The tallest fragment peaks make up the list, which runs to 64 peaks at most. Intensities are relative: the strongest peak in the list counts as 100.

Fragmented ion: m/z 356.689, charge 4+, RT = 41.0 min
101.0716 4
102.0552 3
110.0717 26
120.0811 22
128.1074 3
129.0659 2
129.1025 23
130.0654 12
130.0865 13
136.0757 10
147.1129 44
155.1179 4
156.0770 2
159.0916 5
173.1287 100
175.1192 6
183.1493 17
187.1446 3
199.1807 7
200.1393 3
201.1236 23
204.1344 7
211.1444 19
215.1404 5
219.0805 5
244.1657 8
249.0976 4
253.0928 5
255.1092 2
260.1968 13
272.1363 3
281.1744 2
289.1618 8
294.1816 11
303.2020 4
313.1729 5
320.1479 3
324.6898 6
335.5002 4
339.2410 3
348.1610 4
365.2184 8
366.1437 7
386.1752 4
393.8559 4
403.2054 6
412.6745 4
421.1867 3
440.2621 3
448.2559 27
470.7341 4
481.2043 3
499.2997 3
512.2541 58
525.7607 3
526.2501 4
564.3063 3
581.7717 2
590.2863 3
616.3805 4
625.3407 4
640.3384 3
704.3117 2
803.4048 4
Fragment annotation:
  147.1129 y(1)+ +K
  204.1344 y(2)+ +G
  303.2020 y(3)+ +V
  440.2621 y(4)+ +H
  640.3384 y(6)+ +AE
  803.4048 y(7)+ +Y
  470.7341 y(8)++ +H
  129.1025 y(1)-H2O+
  130.0865 y(1)-NH3+
  525.7607 y(9)-H2O++
  526.2501 y(9)-NH3++
  590.2863 y(10)-H2O++
  199.1807 a(2)+
  101.0716 Q immonium
  102.0552 E immonium
  110.0717 H immonium
  136.0757 Y immonium
Leading candidate: LLEQHYAEHVGK
Estimated probability: 99%
Calculated mass: 1422.7256 Da; Cleavages seen: 7 of 11; Neutral mass: 1422.727 Da

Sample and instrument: Proteolysis was carried out with trypsin. Spectra were acquired by HCD fragmentation.